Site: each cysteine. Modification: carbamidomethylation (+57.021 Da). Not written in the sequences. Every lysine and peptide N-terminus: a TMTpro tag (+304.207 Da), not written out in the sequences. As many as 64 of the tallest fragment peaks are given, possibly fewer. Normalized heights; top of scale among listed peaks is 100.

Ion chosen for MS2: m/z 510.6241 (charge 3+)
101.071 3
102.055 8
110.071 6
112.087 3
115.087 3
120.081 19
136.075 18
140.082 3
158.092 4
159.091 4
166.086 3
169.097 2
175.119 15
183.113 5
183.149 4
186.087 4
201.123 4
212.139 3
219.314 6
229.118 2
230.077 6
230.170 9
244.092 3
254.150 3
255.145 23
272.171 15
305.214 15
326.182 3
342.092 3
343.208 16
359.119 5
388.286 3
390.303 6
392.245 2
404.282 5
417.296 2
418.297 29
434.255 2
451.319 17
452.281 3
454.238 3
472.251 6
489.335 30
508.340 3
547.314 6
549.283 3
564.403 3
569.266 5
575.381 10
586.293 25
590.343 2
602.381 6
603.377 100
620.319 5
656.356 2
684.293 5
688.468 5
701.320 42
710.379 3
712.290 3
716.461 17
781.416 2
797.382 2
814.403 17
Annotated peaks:
| m/z | ion |
|---|---|
| 175.119 | y1 +R |
| 272.171 | y2 +P |
| 343.208 | y3 +A |
| 472.251 | y4 +E |
| 586.293 | y5 +N |
| 701.320 | y6 +D |
| 814.403 | y7 +L |
| 418.297 | b1 +L |
| 489.335 | b2 +A |
| 603.377 | b3 +N |
| 716.461 | b4 +I |
| 158.092 | y1-NH3 |
| 255.145 | y2-NH3 |
| 326.182 | y3-NH3 |
| 454.238 | y4-H2O |
| 569.266 | y5-NH3 |
| 684.293 | y6-NH3 |
| 797.382 | y7-NH3 |
| 390.303 | a1 |
| 575.381 | a3 |
| 688.468 | a4 |
| 169.097 | internal AP |
| 186.087 | internal AN |
| 201.123 | internal LD-CO |
| 229.118 | internal LD |
| 230.077 | internal DN |
| 244.092 | internal NE |
| 359.119 | internal DNE |
| 102.055 | imm(E) |
| 112.087 | imm(R-NH3) |
| 305.214 | whole tag |
Possible peptides: {"LANILDNEAPR": 0.99}
Mods: only the fixed ones | Error: -1.9 ppm | Matched intensity: 72% | Cleavages seen: 10 of 10 | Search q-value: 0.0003

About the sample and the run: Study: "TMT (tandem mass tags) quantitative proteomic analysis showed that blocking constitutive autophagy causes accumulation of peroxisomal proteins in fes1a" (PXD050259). Material from Arabidopsis thaliana was analysed. Conditions of this sample: material: seedlings; medium: MS solid medium. The proteins were cleaved with trypsin. Acquired on Q Exactive HF with HCD.